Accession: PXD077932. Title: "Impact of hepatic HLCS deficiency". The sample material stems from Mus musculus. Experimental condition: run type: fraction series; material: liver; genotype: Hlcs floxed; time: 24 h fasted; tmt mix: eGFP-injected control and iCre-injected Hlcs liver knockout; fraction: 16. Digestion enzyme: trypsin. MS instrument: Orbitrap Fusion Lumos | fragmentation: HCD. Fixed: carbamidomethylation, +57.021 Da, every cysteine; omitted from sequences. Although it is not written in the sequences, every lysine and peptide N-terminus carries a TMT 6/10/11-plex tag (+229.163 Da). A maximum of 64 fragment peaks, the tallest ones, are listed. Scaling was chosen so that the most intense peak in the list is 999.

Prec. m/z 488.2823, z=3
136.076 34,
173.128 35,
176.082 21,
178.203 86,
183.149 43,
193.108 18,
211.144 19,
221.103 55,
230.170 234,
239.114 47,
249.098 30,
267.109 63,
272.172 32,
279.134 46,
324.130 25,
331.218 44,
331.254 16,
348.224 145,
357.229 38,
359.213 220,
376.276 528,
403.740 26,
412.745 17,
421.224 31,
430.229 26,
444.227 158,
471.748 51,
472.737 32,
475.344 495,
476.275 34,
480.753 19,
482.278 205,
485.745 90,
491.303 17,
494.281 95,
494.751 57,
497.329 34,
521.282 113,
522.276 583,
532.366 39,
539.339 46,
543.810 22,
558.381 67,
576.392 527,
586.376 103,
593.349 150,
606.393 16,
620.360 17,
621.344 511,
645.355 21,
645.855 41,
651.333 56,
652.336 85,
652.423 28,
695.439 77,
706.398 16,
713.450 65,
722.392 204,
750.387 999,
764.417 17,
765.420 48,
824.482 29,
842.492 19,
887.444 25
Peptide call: EYVEHTVK - 99%
Elemental formula: C61[13C]8H109N13[15N]2O19; Calculated mass: 1461.8233 Da; Mass error: +1.2 ppm; Protein: DnaJ homolog subfamily C member 8 (Dnajc8, Q6NZB0); Location: 128-135; Measured neutral mass: 1461.825 Da
Fragment matches:
136.076 34 (imm Y),
173.128 35 (?),
176.082 21 (?),
178.203 86 (?),
183.149 43 (?),
193.108 18 (?),
211.144 19 (?),
221.103 55 (internal HT-H2O),
230.170 234 (cleaved tag),
239.114 47 (internal HT),
249.098 30 (internal EH-H2O),
267.109 63 (internal EH),
272.172 32 (?),
279.134 46 (?),
324.130 25 (?),
331.218 44 (a1),
331.254 16 (?),
348.224 145 (y4-H2O++),
357.229 38 (y4++),
359.213 220 (b1),
376.276 528 (y1),
403.740 26 (?),
412.745 17 (y5-H2O++),
421.224 31 (?),
430.229 26 (?),
444.227 158 (b5++),
471.748 51 (?),
472.737 32 (?),
475.344 495 (y2),
476.275 34 (?),
480.753 19 (?),
482.278 205 (parent-H2O+++),
485.745 90 (b6-H2O++),
491.303 17 (?),
494.281 95 (a2),
494.751 57 (b6++),
497.329 34 (?),
521.282 113 (?),
522.276 583 (b2),
532.366 39 (?),
539.339 46 (?),
543.810 22 (y7-H2O++),
558.381 67 (y3-H2O),
576.392 527 (y3),
586.376 103 (?),
593.349 150 (a3),
606.393 16 (?),
620.360 17 (?),
621.344 511 (b3),
645.355 21 (?),
645.855 41 (?),
651.333 56 (?),
652.336 85 (?),
652.423 28 (?),
695.439 77 (y4-H2O),
706.398 16 (?),
713.450 65 (y4),
722.392 204 (a4),
750.387 999 (b4),
764.417 17 (?),
765.420 48 (?),
824.482 29 (y5-H2O),
842.492 19 (y5),
887.444 25 (b5)